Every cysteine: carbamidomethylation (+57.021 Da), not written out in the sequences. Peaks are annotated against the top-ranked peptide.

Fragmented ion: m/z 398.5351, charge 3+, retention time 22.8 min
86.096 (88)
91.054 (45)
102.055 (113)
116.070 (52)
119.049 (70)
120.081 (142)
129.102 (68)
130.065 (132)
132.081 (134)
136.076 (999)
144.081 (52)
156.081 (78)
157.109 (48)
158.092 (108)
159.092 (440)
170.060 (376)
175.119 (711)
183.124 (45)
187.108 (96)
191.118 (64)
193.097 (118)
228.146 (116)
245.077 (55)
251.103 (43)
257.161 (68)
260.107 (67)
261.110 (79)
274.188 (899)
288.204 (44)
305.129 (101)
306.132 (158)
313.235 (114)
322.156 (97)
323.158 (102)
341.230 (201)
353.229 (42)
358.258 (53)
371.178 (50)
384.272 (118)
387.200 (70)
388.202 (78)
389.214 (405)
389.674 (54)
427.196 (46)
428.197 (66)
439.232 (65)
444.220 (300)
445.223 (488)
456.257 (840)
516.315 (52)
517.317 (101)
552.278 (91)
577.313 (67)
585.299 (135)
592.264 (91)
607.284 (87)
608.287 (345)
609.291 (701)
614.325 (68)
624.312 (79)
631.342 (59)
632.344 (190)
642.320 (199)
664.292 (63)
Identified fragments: {"175.119": "y1+ +R", "274.188": "y2+ +V", "389.214": "y3+ +D", "552.278": "y4+ +Y", "228.146": "b2+ +RA", "341.230": "b3+ +L", "456.257": "b4+ +D", "585.299": "b5+ +E", "642.320": "b6+ +G", "157.109": "y1-H2O+", "158.092": "y1-NH3+", "257.161": "y2-NH3+", "439.232": "b4-NH3+", "624.312": "b6-H2O+", "313.235": "a3+", "614.325": "a6+", "245.077": "internal DE", "86.096": "immonium L/I", "102.055": "immonium E", "136.076": "immonium Y"}
Peptide call: RALDEGYDVR (confident)
Elemental formula: C50H80N16O18
Intensity explained: 49%
Bond coverage: 8 of 9
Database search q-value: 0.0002
From protein: NmrA-like domain-containing protein (KIW84_050015, A0A9D4WIR4)
Residues: 92-101
Observed mass: 1192.583 Da

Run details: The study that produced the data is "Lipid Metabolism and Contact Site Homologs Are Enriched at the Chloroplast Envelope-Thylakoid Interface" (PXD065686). Taxon: Lathyrus oleraceus. Experimental condition: material: chloroplast membrane fraction; extract: sucrose gradient membrane fraction, in-gel tryptic digest. Enzyme used for proteolysis: trypsin. The mass spectrometer was Orbitrap Eclipse.